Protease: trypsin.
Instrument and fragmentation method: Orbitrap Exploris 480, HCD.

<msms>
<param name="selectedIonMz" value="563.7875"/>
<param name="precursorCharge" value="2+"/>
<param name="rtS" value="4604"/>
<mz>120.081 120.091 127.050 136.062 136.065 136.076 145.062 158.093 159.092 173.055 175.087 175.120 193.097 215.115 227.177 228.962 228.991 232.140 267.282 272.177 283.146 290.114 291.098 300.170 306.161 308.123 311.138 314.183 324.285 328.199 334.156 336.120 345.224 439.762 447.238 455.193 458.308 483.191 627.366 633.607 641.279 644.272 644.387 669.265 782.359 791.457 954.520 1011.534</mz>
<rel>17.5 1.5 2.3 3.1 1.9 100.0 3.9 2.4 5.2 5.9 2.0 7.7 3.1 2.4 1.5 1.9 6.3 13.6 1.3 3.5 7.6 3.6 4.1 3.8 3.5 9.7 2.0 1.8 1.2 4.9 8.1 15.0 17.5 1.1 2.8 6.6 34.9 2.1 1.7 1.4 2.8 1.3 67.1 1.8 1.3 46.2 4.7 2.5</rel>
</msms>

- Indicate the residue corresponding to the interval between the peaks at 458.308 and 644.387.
  A difference of 186.079 is observed; it matches tryptophan (W), residue mass 186.079.

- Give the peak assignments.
  175.120: y1
232.140: y2
345.224: y3
458.308: y4
644.387: y5
791.457: y6
954.520: y7
1011.534: y8
173.055: b2
336.120: b3
483.191: b4
669.265: b5
158.093: y1-NH3
215.115: y2-NH3
328.199: y3-NH3
627.366: y5-NH3
314.183: y5-NH3++
145.062: a2
308.123: a3
455.193: a4
227.177: internal-IL
272.177: internal-WI-CO
283.146: internal-YF-CO
300.170: internal-WI
306.161: internal-FW-CO
311.138: internal-YF
334.156: internal-FW
447.238: internal-FWI
120.081: immonium F
136.076: immonium Y
159.092: immonium W

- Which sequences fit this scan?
  DGYFWILGR
Assignment confidence: secure

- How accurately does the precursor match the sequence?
  By calculation the m/z is 563.7876, which means an error of -0.3 ppm.

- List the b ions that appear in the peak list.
  b2, b3, b4 and b5.